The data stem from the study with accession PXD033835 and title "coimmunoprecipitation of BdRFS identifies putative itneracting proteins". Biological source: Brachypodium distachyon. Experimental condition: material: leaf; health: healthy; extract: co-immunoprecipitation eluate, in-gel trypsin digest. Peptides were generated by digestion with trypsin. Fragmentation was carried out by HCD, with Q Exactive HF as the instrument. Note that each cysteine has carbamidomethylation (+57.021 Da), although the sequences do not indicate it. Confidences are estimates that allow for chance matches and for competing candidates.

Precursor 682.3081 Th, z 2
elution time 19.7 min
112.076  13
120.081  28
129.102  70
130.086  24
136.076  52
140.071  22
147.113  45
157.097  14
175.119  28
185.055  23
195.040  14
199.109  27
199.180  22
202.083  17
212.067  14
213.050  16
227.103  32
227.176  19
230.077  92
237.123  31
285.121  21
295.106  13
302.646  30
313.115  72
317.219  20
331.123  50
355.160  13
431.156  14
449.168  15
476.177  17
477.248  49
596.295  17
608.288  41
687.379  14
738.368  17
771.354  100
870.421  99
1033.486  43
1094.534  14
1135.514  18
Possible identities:
#1 DNTYVYMCGLK - 0.99
Formula: C59H90N14O19S2; Mass error: +5.0 ppm; Intensity explained: 64%; Backbone bonds with an ion: 8 of 10; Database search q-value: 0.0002; From protein: Ferredoxin--NADP reductase, chloroplastic (LOC100844703, I1H1Z5); Location: 317-327; Organism: Brachypodium distachyon; Observed mass: 1362.602 Da; Stretches of unproven order: D1-N2, G9-L10
Fragment ions: 129.102: y1-H2O; 130.086: y1-NH3; 136.076: imm. Y; 147.113: y1; 202.083: a2; 212.067: b2-H2O; 213.050: b2-NH3; 230.077: b2; 313.115: b3-H2O; 317.219: y3; 331.123: b3; 476.177: b4-H2O; 477.248: y4; 608.288: y5; 771.354: y6; 870.421: y7; 1033.486: y8